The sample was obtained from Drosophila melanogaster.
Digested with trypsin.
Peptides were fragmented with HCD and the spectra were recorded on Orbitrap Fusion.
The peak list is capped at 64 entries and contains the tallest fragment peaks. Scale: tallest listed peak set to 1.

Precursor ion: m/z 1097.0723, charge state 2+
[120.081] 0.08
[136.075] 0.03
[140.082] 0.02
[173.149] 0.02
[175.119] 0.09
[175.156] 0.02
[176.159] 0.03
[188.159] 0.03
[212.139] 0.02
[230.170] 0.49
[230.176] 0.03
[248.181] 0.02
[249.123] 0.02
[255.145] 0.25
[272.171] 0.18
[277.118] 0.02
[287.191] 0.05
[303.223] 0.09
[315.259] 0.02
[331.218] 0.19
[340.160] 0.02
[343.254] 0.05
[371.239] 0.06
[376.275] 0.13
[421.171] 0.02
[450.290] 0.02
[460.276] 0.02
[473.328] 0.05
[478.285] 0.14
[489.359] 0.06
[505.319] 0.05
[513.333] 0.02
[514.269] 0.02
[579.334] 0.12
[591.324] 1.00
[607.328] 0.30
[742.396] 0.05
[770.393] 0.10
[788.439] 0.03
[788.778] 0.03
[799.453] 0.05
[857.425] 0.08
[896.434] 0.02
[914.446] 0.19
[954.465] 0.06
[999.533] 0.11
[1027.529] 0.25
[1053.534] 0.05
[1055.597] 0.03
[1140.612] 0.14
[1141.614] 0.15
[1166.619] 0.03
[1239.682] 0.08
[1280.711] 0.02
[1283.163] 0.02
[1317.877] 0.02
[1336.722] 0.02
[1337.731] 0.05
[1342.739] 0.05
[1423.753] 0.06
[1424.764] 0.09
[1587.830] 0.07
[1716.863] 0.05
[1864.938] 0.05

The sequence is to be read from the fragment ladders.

From precursor m/z 1097.0723 and charge 2+, the neutral mass comes to 2192.130 Da.

y ladder as read from the C-terminus, with water plus a proton (19.018) as the base:
y1 175.119: +156.101 = R
y2 272.171: +97.052 = P
y3 371.239: +99.068 = V
y5 591.324: +220.085 = a gap, perhaps G + Y
y(n) 954.465: +363.141 = a gap, left open
y(n) 1053.534: +99.069 = V
y(n) 1166.619: +113.085 = L/I
y(n) 1336.722: +170.103 = a gap, perhaps A + V, or G + L/I
y(n) 1423.753: +87.031 = S
How far from the last y ion to MH+? 769.38 = a gap, left open

b series, read from the N-terminus, beginning at a proton (1.007):
b1 331.218: +330.211 = T with the terminal +229.16
b2 478.285: +147.067 = F
b3 607.328: +129.043 = E
b4 770.393: +163.065 = Y
b5 857.425: +87.032 = S
b6 914.446: +57.021 = G
b7 1027.529: +113.083 = L/I
b8 1140.612: +113.083 = L/I
b9 1239.682: +99.070 = V

Combined: (+229.16)-TFEYSGLLV{363.141}{220.085}VPR. These steps give only the mass of each gap. Mass does not tell L from I, so L stands for either.

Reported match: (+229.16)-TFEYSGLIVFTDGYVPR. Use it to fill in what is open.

363.141 Da is FTD, whose residues add up to 363.143.
220.085 Da is GY, whose residues add up to 220.085.
Total: 2192.136 Da calculated, 2192.130 Da from the precursor.

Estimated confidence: 99%
Annotation: 175.12 y1 | 272.17 y2 | 371.24 y3 | 591.32 y5 | 954.47 y8 | 1053.53 y9 | 1166.62 y10 | 1336.72 y12 | 1423.75 y13 | 331.22 b1 | 478.29 b2 | 607.33 b3 | 770.39 b4 | 857.43 b5 | 914.45 b6 | 1027.53 b7 | 1140.61 b8 | 1239.68 b9 | 255.15 y2-NH3 | 460.28 b2-H2O | 896.43 b6-H2O | 303.22 a1 | 450.29 a2 | 579.33 a3 | 742.40 a4 | 999.53 a7 | 249.12 internal FT | 277.12 internal FE | 421.17 internal FTDG | 120.08 immonium F | 136.08 immonium Y | 230.17 tag ion | 1141.61 b8 M+1 | 1424.76 y13 M+1